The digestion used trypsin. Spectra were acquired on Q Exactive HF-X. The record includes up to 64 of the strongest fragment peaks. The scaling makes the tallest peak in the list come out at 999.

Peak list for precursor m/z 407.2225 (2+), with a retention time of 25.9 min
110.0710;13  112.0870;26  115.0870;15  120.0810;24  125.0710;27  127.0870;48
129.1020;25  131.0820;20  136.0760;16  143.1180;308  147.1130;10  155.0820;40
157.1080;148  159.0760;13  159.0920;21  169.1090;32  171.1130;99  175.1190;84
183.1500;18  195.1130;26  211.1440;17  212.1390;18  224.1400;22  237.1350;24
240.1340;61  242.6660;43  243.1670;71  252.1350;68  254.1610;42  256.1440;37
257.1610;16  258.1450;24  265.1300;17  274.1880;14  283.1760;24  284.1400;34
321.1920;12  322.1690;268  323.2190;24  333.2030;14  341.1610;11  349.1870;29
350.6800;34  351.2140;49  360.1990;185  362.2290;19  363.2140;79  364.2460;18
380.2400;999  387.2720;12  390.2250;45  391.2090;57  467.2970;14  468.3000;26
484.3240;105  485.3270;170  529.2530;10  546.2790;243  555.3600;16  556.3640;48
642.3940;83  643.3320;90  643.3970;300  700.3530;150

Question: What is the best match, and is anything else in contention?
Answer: LGPWGQR
Chance of being right: 0.98
Other candidates: none close

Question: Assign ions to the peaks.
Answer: 175.1190 -> y(1), 360.1990 -> y(3), 546.2790 -> y(4), 643.3320 -> y(5), 322.1690 -> y(5)²⁺, 700.3530 -> y(6), 350.6800 -> y(6)²⁺, 171.1130 -> b(2), 157.1080 -> y(1)-H2O, 529.2530 -> y(4)-NH3, 265.1300 -> y(4)-NH3²⁺, 143.1180 -> a(2), 341.1610 -> int. GPW, 112.0870 -> Imm-R-NH3, 159.0920 -> Imm-W

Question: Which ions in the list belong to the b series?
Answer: b2.

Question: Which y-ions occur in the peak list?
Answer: y1, y3, y4, y5 and y6.

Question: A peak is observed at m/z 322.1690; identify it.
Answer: The peak at m/z 322.1690 comes from y(5)²⁺, that is, the last 5 residues (PWGQR), charge 2+.